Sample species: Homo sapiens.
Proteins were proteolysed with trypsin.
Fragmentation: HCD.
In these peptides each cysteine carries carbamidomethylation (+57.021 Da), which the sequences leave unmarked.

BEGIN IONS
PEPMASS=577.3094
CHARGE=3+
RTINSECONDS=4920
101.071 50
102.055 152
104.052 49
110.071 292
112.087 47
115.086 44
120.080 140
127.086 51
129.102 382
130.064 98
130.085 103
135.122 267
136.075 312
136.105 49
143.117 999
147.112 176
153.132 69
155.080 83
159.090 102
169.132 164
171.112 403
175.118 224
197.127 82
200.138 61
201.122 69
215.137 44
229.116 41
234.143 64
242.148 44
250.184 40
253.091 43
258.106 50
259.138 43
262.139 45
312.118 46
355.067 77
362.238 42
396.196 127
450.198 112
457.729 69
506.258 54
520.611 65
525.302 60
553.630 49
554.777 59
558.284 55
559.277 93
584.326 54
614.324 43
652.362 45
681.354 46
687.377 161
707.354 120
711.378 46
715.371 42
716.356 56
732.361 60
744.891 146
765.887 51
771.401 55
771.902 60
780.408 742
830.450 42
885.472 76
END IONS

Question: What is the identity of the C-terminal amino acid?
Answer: K, that is, lysine.

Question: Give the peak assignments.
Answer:
* 147.112 = y1
* 262.139 = y2
* 450.198 = y4
* 732.361 = y7
* 687.377 = y13++
* 744.891 = y14++
* 780.408 = y15++
* 520.611 = y15+++
* 553.630 = y16+++
* 171.112 = b2
* 242.148 = b3
* 885.472 = b9
* 129.102 = y1-H2O
* 130.085 = y1-NH3
* 771.401 = y15-H2O++
* 771.902 = y15-NH3++
* 143.117 = a2
* 127.086 = internal GP-CO
* 155.080 = internal GP
* 201.122 = internal SL
* 258.106 = internal ADA
* 104.052 = imm. M
* 112.087 = imm. R-NH3

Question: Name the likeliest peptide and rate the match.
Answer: AVADAIRTSLGPKGMDK
Estimated probability: 99%